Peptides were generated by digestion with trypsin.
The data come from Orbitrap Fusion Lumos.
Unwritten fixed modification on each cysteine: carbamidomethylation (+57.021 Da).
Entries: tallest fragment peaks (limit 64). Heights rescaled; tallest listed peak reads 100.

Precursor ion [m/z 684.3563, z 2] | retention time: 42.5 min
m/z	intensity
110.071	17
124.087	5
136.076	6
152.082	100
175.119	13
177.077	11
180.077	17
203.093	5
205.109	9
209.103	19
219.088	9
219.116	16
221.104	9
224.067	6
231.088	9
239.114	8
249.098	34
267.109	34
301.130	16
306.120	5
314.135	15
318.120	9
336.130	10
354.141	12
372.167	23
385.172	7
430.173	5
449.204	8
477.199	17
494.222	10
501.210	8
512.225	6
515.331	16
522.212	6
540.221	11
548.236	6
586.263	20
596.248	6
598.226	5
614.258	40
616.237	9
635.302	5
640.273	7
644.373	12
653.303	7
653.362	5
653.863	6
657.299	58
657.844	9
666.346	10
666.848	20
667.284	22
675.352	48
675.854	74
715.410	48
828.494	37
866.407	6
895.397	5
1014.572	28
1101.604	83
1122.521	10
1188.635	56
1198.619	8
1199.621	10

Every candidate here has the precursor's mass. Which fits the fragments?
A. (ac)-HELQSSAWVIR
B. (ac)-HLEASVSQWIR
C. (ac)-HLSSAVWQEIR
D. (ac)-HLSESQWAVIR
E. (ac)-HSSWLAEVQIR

E ((ac)-HSSWLAEVQIR). Match counts for b and y ions: 3 for A, 3 for B, 3 for C, 3 for D and 13 for E.

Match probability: 0.85
Identified fragments:
152.082 a1
1101.604 y9
675.854 prec-H2O++ isotope
1188.635 y10
675.352 prec-H2O++
715.410 y6
828.494 y7
249.098 b2-H2O
267.109 b2
1014.572 y8
110.071 Imm-H
180.077 b1
515.331 y4
175.119 y1
644.373 y5
354.141 b3
540.221 b4
336.130 b3-H2O
239.114 a2
653.303 b5
522.212 b4-H2O
512.225 a4